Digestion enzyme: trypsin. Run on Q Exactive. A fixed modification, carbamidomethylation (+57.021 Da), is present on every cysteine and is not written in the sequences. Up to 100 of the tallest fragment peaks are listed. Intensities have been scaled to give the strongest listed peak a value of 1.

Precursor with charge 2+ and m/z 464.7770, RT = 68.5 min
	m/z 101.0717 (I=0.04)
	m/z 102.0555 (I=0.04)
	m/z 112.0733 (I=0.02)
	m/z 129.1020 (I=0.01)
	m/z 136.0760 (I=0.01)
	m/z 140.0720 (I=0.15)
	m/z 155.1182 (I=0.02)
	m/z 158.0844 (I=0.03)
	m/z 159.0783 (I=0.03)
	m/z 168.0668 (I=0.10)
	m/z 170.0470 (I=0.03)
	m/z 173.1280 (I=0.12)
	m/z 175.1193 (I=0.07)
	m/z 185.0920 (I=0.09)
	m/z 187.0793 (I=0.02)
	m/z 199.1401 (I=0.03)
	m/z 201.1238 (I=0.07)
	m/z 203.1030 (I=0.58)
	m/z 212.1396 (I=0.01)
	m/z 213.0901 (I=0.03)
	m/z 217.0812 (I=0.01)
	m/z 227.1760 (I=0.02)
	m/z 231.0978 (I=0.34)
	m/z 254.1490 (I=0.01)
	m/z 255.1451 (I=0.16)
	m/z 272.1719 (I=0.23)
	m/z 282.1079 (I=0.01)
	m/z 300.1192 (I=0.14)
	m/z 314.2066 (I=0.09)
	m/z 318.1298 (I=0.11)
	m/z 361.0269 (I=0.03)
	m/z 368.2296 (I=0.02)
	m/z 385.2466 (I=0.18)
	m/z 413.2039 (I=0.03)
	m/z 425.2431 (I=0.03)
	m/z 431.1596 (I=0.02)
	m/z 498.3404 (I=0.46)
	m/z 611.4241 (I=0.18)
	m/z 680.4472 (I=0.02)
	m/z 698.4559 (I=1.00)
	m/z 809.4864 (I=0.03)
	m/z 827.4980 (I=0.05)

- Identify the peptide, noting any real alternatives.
  TESILIPR
Chance of being right: 0.99
Alternatives: nothing close

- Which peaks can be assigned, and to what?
  y1 (175.1193), y2 (272.1719), y4 (498.3404), y5 (611.4241), y6 (698.4559), y7 (827.4980), b2 (231.0978), b3 (318.1298), y2-NH3 (255.1451), y3-NH3 (368.2296), y6-H2O (680.4472), y7-H2O (809.4864), b2-H2O (213.0901), b3-H2O (300.1192), b4-H2O (413.2039), a2 (203.1030), int SI-CO (173.1280), int SI (201.1238), int ES (217.0812), int IL (227.1760), int SIL (314.2066), immonium E (102.0555)